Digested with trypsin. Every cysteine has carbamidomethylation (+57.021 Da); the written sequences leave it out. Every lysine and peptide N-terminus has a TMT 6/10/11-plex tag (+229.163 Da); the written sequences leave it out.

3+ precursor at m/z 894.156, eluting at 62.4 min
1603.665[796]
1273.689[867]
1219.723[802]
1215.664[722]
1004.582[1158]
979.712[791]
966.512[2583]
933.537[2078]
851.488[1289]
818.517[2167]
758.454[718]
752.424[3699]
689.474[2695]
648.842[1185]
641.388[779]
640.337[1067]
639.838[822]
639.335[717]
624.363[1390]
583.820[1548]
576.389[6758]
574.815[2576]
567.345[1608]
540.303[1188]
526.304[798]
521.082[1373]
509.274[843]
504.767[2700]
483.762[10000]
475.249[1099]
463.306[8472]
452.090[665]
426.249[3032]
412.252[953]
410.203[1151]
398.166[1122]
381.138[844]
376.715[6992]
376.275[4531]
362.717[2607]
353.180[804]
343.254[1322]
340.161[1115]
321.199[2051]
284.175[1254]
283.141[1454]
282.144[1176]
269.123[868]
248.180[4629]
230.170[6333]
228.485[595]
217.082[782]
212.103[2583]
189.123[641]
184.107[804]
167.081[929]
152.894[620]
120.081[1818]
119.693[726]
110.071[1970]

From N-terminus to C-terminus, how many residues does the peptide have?
Its length is 21 residues.

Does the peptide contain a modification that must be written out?
None to report.

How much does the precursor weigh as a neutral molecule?
That works out to 2679.446 Da: (m/z − 1.00728) × 3.

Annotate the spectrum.
y1+ +K 376.275 | y2+ +S 463.306 | y3+ +L 576.389 | y4+ +L 689.474 | y5+ +E 818.517 | y6+ +D 933.537 | y7+ +A 1004.582 | y9+ +PN 1215.664 | b1+ +I 343.254 | b3+ +SH 567.345 | b3++ 284.175 | b4+ +G 624.363 | b5+ +Q 752.424 | b5++ 376.715 | b6+ +V 851.488 | b6++ 426.249 | b7+ +D 966.512 | b7++ 483.762 | b8++ +L 540.303 | b9++ +S 583.820 | b7-NH3++ 475.249 | b9-H2O++ 574.815 | b10-H2O++ 639.335 | internal PN-CO 184.107 | internal PN 212.103 | internal SE 217.082 | internal GPN 269.123 | internal PNA 283.141 | internal GPNA 340.161 | internal PNAD 398.166 | immonium H 110.071 | cleaved tag 230.170 | b10-H2O++ 13C 639.838 | b10-H2O++ 13C2 640.337

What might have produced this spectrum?
ISHGQVDLSELGPNADELLSK
Confidence: confident

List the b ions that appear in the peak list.
b1, b3, b4, b5, b6, b7, b8 and b9.

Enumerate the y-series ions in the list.
y1, y2, y3, y4, y5, y6, y7 and y9.

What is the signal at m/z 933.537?
The ion y6+ gives the peak at m/z 933.537; it corresponds to the last 6 residues (DELLSK), charge 1+.